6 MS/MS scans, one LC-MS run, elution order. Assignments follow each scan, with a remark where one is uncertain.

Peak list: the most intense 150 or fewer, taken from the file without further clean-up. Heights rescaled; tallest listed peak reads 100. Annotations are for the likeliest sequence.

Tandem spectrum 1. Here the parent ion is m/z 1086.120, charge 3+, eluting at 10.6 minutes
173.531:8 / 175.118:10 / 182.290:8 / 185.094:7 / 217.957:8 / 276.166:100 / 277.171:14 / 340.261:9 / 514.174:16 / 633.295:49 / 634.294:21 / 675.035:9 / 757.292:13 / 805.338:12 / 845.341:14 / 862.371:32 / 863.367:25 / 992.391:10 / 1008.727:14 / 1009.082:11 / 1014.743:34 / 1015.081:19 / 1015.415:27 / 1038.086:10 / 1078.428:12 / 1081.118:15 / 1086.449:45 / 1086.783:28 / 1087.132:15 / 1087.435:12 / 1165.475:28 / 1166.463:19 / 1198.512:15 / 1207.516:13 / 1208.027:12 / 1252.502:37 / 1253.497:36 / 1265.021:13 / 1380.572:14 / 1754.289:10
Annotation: none made
Rank 1: no peptide assigned
Measured neutral mass: 3255.338 Da

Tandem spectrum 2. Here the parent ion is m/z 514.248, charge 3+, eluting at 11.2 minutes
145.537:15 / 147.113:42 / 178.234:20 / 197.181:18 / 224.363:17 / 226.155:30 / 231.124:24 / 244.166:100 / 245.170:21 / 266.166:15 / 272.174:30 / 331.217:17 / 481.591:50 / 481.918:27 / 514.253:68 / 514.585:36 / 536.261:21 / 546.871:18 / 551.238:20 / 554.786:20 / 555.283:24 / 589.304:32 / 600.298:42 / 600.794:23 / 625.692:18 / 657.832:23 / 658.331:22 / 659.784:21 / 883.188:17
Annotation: 147.113 y1, 226.155 y2-H2O, 244.166 y2, 245.170 y2 isotope, 266.166 b2, 481.591 precursor-H3PO4 3+, 514.253 precursor 3+, 514.585 precursor 3+ isotope, 551.238 b9 2+, 554.786 y10 2+, 555.283 y10 2+ isotope, 589.304 y11-H3PO4 2+, 600.298 b11-H3PO4 2+, 600.794 b11-H3PO4 2+ isotope, 657.832 y12-H3PO4 2+, 658.331 y12-H3PO4 2+ isotope
Rank 1: KHS[Phospho]PDRQDGPVPK
Probability: 95%
Modified residues: phosphorylation on S3
Taxon: Mus musculus
Measured neutral mass: 1539.722 Da

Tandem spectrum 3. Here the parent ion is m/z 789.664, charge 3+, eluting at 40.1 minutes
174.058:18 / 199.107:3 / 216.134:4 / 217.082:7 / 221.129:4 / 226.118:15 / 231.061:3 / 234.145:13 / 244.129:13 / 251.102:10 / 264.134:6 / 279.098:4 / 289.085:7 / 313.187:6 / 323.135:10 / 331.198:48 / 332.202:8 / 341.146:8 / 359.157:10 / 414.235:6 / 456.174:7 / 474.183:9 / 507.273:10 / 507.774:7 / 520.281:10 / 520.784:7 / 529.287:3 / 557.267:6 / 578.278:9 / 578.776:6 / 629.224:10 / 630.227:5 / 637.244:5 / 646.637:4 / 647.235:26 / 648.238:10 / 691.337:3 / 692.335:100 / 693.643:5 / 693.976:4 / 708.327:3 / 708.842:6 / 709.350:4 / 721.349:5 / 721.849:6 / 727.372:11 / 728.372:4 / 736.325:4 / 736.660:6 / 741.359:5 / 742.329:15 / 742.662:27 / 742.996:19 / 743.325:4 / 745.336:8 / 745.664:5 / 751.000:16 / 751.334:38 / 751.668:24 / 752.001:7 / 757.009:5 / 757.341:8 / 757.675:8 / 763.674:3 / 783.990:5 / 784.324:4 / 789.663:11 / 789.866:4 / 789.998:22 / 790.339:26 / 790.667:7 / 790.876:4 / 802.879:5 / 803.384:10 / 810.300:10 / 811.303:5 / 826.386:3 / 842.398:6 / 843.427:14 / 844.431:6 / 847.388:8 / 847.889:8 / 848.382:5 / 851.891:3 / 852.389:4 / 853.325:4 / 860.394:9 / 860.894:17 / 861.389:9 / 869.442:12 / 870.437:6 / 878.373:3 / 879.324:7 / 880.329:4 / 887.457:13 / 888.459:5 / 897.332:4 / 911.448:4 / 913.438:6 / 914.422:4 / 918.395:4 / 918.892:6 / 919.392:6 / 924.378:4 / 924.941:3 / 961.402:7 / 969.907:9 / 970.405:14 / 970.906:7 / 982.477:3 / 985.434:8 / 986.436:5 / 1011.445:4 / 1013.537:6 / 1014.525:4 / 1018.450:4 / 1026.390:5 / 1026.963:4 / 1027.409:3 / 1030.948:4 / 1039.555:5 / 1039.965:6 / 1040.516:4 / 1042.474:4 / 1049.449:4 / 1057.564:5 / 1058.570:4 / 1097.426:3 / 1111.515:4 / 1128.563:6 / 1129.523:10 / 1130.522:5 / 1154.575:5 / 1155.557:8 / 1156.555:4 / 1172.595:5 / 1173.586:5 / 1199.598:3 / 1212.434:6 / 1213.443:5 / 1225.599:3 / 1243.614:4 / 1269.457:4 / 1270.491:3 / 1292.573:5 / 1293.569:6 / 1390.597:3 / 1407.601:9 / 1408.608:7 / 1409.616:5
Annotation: 216.134 y2-H2O, 221.129 y4-H2O 2+, 234.145 y2, 313.187 y3-H2O, 331.198 y3, 332.202 y3 isotope, 578.278 y11 2+, 578.776 y11 2+ isotope, 757.009 precursor-H3PO4 3+, 757.341 precursor-H3PO4 3+ isotope, 757.675 precursor-H3PO4 3+ 2nd isotope, 783.990 precursor-NH3 3+, 784.324 precursor-NH3 3+ isotope, 853.325 b15-H2O 2+, 913.438 y9, 969.907 b18-H3PO4 2+, 970.405 b18-H3PO4 2+ isotope, 970.906 b18-H3PO4 2+ 2nd isotope, 1018.450 y19-NH3 2+, 1026.963 y19 2+, 1042.474 y10, 1155.557 y11, 1156.555 y11 isotope
Rank 1: S[Phospho]M[Oxidation]SRGSSFM[Oxidation]ELEGDPGQQPSK
Probability: 30%
Could also be: other, 70%
Measured neutral mass: 2365.970 Da

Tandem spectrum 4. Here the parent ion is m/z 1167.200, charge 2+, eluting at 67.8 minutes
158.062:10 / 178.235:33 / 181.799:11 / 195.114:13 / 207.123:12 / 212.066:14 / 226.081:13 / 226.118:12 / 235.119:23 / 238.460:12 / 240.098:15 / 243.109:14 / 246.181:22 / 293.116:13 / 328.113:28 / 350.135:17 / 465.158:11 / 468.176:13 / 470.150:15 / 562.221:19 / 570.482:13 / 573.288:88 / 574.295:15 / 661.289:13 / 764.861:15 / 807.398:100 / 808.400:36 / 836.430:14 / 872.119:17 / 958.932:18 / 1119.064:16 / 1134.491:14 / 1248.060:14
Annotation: none made
Rank 1: no reliable match
Measured neutral mass: 2332.385 Da

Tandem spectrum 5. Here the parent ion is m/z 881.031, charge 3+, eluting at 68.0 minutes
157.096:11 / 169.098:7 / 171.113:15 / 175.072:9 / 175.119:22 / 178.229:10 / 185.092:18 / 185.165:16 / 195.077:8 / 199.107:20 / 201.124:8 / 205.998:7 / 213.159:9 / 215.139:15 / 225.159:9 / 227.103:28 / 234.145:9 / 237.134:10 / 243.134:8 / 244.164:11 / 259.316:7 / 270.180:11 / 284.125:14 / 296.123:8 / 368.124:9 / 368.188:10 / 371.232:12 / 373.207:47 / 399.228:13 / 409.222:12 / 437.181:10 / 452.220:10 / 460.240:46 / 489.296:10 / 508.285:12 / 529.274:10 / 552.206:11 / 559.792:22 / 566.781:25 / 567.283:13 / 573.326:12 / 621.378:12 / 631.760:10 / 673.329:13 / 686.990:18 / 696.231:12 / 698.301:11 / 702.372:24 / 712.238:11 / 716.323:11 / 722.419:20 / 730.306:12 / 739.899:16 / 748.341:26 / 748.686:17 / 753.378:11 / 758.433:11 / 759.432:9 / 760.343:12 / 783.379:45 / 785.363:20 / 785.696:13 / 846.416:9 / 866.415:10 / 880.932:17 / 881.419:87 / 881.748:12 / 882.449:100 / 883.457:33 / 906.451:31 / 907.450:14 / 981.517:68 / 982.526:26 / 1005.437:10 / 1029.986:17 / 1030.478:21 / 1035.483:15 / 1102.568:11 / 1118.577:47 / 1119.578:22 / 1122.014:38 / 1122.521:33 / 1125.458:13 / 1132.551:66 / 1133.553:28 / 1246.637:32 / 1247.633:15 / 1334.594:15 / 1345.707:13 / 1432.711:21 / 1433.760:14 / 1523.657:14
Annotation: 175.072 b2, 284.125 PEG internal, 373.207 y3, 460.240 y4, 566.781 y10 2+, 567.283 y10 2+ isotope, 573.326 y5, 696.231 b6-H3PO4, 702.372 y6, 906.451 y8, 907.450 y8 isotope, 1035.483 y9, 1132.551 y10, 1133.553 y10 isotope, 1334.594 y12
Rank 1: SSC[Carbamidomethyl]S[Phospho]EYSPSIESDPEGFEISPEK
Probability: 35%
Could also be: SSC[Carbamidomethyl]SEYS[Phospho]PSIESDPEGFEISPEK, 30%; SSC[Carbamidomethyl]SEYSPS[Phospho]IESDPEGFEISPEK, 10%; S[Phospho]SC[Carbamidomethyl]SEYSPSIESDPEGFEISPEK, 10%; other, 15%
The doubt is over which residue is modified.
Measured neutral mass: 2640.071 Da
Apparently also in the isolation window: LGVEPSHDDC[Carbamidomethyl]VSVQHVC[Carbamidomethyl]TIVSFR (3+, m/z 881.09): 171.113 b2, 175.119 y1, 270.180 b3, 409.222 y3, 508.285 y4, 722.419 y6, 882.449 y7, 981.517 y8, 1118.577 y9, 1246.637 y10, 1345.707 y11

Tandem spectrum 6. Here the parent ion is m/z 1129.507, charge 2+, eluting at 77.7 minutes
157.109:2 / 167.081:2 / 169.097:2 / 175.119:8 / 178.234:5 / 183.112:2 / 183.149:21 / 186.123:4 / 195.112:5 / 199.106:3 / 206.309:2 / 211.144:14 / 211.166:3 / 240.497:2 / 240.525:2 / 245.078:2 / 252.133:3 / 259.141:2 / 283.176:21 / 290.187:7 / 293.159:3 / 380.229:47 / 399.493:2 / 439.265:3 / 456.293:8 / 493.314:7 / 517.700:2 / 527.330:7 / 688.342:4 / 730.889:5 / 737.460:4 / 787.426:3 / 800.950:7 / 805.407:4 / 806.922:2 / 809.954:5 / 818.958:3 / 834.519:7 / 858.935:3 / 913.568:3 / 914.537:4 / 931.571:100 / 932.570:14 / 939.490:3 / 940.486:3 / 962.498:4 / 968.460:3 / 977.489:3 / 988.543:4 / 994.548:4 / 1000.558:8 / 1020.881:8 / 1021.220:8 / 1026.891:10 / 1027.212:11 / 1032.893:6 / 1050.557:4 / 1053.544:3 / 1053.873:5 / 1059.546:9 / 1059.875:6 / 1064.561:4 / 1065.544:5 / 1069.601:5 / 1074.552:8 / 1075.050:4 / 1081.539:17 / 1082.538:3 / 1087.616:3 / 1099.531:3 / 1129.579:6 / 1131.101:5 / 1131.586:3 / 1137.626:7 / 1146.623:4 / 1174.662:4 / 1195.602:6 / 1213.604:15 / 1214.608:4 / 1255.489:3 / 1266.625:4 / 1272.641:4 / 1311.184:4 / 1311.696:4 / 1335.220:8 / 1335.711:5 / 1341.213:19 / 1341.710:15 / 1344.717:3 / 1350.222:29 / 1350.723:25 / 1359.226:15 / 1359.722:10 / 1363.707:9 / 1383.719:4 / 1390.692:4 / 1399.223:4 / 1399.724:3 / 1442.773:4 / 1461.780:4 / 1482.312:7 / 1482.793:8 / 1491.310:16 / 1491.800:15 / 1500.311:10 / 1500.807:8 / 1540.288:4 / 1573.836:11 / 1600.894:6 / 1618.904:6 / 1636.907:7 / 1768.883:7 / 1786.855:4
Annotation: none made
Rank 1: unassigned
Measured neutral mass: 2256.999 Da

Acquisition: Sample source (organism): Mus musculus. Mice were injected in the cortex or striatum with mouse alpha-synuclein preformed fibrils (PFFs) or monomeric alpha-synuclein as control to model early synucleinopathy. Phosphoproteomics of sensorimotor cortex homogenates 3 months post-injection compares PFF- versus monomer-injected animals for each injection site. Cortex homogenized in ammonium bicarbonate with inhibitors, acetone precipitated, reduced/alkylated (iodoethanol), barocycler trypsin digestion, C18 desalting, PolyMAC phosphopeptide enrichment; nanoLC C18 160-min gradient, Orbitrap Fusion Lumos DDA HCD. Experimental condition: strain: C57; material: sensorimotor cortex homogenate; treatment: alpha-synuclein preformed fibrils; time: 3 months post-injection; extract: phosphopeptide enrichment (PolyMAC). Protein cleavage by trypsin. The fragmentation method was HCD, and the measurements were made on Orbitrap Fusion Lumos.